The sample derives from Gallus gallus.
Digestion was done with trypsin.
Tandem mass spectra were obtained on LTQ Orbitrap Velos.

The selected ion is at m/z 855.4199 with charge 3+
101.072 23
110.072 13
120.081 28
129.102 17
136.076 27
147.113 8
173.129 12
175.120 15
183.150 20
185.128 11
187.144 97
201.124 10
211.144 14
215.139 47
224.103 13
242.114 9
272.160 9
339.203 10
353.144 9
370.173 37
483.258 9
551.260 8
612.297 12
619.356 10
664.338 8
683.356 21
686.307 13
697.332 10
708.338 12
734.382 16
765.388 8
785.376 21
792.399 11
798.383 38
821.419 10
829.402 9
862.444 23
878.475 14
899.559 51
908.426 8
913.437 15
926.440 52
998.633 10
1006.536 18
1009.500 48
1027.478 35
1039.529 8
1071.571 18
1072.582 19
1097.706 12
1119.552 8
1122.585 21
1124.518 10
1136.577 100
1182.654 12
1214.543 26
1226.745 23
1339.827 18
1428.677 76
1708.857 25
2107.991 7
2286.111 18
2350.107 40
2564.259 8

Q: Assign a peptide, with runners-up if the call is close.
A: TILEGNHIQYSGDPLQDFTLM[Oxidation]R - secure

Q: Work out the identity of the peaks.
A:
175.120,y1
683.356,y5
798.383,y6
926.440,y7
1039.529,y8
1136.577,y9
2107.991,y18
2350.107,y20
215.139,b2
765.388,b7
878.475,b8
1006.536,b9
1428.677,b13
619.356,y5-CH4SO
734.382,y6-CH4SO
862.444,y7-CH4SO
908.426,y7-H2O
1072.582,y9-CH4SO
1119.552,y9-NH3
2286.111,y20-CH4SO
187.144,a2
2564.259,precursor
183.150,internal-PL-CO
211.144,internal-PL
339.203,internal-PLQ
101.072,imm(Q)
110.072,imm(H)
120.081,imm(F)
136.076,imm(Y)

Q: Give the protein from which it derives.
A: CCAAT/enhancer-binding protein zeta (RCJMB04_24e3, Q5ZIQ7), residues 749 to 770; it is shared, with other genes numbering 1.

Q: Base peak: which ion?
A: The signal at m/z 1136.577 is annotated y9: the last 9 residues (PLQDFTLMR), charge 1+.

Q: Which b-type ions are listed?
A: b2, b7, b8, b9 and b13.

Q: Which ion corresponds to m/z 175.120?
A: What appears at m/z 175.120 is y1, namely the last residue (R), charge 1+.